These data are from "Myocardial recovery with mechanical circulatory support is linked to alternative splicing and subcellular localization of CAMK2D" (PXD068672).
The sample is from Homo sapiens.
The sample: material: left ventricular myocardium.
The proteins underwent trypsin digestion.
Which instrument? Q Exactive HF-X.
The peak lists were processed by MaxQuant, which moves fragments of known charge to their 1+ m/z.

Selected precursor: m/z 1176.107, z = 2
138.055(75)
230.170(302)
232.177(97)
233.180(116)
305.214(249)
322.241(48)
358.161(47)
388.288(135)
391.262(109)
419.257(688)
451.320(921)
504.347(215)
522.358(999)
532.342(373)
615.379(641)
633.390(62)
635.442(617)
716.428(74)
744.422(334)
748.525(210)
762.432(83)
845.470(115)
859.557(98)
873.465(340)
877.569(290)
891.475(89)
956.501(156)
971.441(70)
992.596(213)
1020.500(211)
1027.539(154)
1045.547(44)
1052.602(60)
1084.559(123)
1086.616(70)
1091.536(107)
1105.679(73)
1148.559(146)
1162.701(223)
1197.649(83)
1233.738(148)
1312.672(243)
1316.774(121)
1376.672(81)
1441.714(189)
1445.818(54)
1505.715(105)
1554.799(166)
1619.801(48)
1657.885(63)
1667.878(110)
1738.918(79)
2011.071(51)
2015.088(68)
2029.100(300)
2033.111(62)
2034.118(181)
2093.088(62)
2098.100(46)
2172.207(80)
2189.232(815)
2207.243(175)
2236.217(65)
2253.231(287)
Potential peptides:
  [+304.2071]-NLT[+79.9663]EEM[+15.9949]AGLDEIIAK[+304.2071] | 0.99
Modifications: a TMTpro tag on the N-terminus, phosphorylation on T3, oxidation on M6 and a TMTpro tag on K15
Matched intensity: 61%
Bonds covered: 12 of 14
Fragment matches:
intact tag	305.214
internal LDE	358.161
a1	391.262
b1	419.257
y1	451.320
a2	504.347
y2	522.358
b2	532.342
b3-H3PO4	615.379
y3	635.442
b4-H3PO4	744.422
y4	748.525
y5-H2O	859.557
b5-H3PO4	873.465
y5	877.569
b5	971.441
y6	992.596
b6-H3PO4	1020.500
b7-H3PO4	1091.536
y7	1105.679
b8-H3PO4	1148.559
y8	1162.701
y9	1233.738
y10-CH4SO	1316.774
b10-H3PO4	1376.672
y11-CH4SO	1445.818
b11-H3PO4	1505.715